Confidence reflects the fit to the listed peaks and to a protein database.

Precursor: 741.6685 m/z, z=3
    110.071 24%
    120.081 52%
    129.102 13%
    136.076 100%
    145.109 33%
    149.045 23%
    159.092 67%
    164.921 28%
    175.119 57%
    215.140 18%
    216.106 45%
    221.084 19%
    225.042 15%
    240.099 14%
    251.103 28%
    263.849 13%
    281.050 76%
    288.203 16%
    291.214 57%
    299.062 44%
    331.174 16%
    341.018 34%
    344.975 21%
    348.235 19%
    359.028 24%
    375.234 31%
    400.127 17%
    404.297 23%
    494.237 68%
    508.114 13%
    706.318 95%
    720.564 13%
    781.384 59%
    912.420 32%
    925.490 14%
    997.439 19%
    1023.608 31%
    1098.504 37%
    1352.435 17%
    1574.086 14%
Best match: [iTRAQ4plex]-GEYPDYQQWMGFSDSIR (prob. 0.99)
Elemental formula: C97[13C]3H139N24[15N]O31S; Calculated mass: 2221.9861 Da; Precursor mass error: -1.1 ppm; Matched intensity: 51%; Cleavages seen: 10 of 16; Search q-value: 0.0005; Observed mass: 2221.984 Da; Order not shown by the fragments: G1-E2, P4-D5, Y6-Q7, G11-D14
Matched peaks:
* 120.081 = imm(F)
* 136.076 = imm(Y)
* 145.109 = cleaved tag
* 159.092 = imm(W)
* 175.119 = y1
* 288.203 = y2
* 331.174 = b2
* 375.234 = y3
* 494.237 = b3
* 706.318 = b5
* 781.384 = y7
* 912.420 = y8
* 997.439 = b7
* 1098.504 = y9

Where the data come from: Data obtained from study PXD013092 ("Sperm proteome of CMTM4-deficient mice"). Organism of origin: Mus musculus. Recorded for this sample: material: sperm; itraq mix: Cmtm4 knockout and wild type. Digest: trypsin. The instrument in this experiment was Q Exactive.